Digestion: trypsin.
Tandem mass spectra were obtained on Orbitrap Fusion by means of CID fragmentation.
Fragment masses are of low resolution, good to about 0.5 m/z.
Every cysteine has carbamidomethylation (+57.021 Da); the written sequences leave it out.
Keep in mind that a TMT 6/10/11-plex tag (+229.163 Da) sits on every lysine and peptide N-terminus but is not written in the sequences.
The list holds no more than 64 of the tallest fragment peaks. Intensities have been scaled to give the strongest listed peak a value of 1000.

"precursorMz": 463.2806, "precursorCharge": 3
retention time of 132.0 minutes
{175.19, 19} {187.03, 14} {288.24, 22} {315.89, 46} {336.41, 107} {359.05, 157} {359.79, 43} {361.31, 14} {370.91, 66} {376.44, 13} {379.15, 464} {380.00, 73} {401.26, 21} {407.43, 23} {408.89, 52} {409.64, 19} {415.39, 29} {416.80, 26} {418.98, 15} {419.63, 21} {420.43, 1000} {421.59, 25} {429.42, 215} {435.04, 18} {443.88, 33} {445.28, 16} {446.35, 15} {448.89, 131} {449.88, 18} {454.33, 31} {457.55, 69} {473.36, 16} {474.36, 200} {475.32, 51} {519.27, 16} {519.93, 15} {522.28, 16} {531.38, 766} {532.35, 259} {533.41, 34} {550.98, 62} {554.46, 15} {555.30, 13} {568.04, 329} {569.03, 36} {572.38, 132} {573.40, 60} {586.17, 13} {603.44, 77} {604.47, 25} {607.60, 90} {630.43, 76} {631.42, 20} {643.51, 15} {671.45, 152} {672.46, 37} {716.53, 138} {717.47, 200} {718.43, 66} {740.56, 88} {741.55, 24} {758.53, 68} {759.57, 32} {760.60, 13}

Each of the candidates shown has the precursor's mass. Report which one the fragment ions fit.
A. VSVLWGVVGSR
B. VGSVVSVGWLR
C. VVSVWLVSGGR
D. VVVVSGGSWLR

Best fit: B
b and y ions matched: 2 for A, 13 for B, 3 for C and 3 for D.

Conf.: near certain
Peak labels:
288.24 y2
474.36 y3
531.38 y4
630.43 y5
315.89 y5++
717.47 y6
359.05 y6++
408.89 y7++
572.38 b4
671.45 b5
336.41 b5++
758.53 b6
429.42 b7++
550.98 b9++
607.60 b10++
740.56 b6-H2O
420.43 b7-H2O++
448.89 b8-H2O++
475.32 y3 isotope
532.35 y4 isotope
573.40 b4 isotope
631.42 y5 isotope
672.46 b5 isotope
718.43 y6 isotope
741.55 b6-H2O isotope
759.57 b6 isotope